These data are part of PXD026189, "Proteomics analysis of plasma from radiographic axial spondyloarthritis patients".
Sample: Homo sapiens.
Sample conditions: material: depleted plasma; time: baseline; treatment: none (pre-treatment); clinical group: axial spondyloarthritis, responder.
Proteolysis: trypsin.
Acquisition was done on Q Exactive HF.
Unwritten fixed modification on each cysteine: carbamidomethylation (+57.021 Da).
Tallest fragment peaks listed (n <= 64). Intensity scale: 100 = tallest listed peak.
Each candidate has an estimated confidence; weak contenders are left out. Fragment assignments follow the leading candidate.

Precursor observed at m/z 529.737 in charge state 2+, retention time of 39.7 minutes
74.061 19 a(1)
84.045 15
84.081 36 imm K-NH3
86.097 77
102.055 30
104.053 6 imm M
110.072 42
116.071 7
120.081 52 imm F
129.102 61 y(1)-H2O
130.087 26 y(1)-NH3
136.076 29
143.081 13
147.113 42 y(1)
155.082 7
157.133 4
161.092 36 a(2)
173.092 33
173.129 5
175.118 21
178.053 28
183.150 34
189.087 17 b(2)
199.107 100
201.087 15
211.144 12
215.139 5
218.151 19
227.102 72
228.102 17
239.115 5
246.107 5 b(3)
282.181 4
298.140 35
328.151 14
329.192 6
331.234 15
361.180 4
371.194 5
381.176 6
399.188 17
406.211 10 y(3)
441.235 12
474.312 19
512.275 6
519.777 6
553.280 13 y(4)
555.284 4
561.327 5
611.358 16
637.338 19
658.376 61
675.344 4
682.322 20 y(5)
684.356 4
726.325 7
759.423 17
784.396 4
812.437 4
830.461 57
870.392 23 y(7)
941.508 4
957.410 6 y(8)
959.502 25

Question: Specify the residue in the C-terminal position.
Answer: Lysine (K).

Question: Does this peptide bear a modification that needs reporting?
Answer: Yes. Modification list: deamidation on Q5.

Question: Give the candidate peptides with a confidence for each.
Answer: TSGMQ(deam)FCVK
How sure: 99%

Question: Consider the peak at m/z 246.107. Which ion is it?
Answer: That peak, m/z 246.107, is b(3): the first 3 residues (TSG), charge 1+.

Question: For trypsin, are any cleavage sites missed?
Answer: No, none.

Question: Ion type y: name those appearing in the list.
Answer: y1, y3, y4, y5, y7 and y8.